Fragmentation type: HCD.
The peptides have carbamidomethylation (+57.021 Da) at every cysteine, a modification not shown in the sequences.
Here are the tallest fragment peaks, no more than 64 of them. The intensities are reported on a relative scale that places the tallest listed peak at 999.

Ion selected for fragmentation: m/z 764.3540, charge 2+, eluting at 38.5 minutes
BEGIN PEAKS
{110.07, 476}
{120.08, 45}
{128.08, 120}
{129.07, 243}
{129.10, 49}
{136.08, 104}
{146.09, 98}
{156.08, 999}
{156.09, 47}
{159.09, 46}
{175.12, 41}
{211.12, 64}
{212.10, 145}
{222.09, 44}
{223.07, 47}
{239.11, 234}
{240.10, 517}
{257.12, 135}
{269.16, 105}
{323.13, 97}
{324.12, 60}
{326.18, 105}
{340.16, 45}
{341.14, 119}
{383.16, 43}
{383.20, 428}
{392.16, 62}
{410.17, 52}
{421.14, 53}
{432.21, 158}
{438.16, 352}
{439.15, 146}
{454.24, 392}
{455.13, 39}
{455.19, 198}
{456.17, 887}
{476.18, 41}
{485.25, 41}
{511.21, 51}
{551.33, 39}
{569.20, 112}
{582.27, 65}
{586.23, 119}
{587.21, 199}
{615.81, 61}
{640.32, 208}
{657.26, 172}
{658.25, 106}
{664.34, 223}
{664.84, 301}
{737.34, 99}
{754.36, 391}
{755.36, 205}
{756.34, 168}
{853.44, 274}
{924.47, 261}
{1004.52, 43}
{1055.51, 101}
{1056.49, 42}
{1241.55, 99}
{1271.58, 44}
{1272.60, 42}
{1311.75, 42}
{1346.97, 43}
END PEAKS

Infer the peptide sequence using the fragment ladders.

The precursor appears at m/z 764.3540 with charge 2+; its neutral mass is 1526.693 Da.

For the y series, read from the C-terminus and start from water plus a proton (19.018):
y1 156.08: +137.06 = H
y2 269.16: +113.08 = L/I
y3 326.18: +57.02 = G
y4 383.20: +57.02 = G
y5 454.24: +71.04 = A
y6 640.32: +186.08 = W
y7 754.36: +114.04 = N
y8 853.44: +99.08 = V
y9 924.47: +71.03 = A
y10 1055.51: +131.04 = M
y12 1271.58: +216.07 = a gap, perhaps D + T, or E + S
From the last y ion to the intact peptide (MH+): 256.12 = possibly Q + Q

The steps fix <gap 256.12><gap 216.07>MAVNWAGGLH, where a mass stands for residues that they leave open. Each L may be isoleucine.

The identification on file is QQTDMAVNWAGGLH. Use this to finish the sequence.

QQ accounts for the 256.12 gap (calc. 256.117).
TD accounts for the 216.07 gap (calc. 216.075).
Its calculated mass is 1526.694 Da, and the precursor gives 1526.693.

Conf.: confident, 99%
Peak annotations:
110.07: H immonium
129.07: internal AG
156.08: y1
159.09: W immonium
239.11: b2-H2O
240.10: b2-NH3
257.12: b2
269.16: y2
326.18: y3
340.16: b3-H2O
341.14: b3-NH3
383.20: y4
454.24: y5
455.19: b4-H2O
456.17: b4-NH3
586.23: b5-H2O
587.21: b5-NH3
640.32: y6
657.26: b6-H2O
658.25: b6-NH3
737.34: y7-NH3
754.36: y7
755.36: precursor-H2O++
756.34: b7-H2O
853.44: y8
924.47: y9
1055.51: y10
1241.55: b12-H2O
1271.58: y12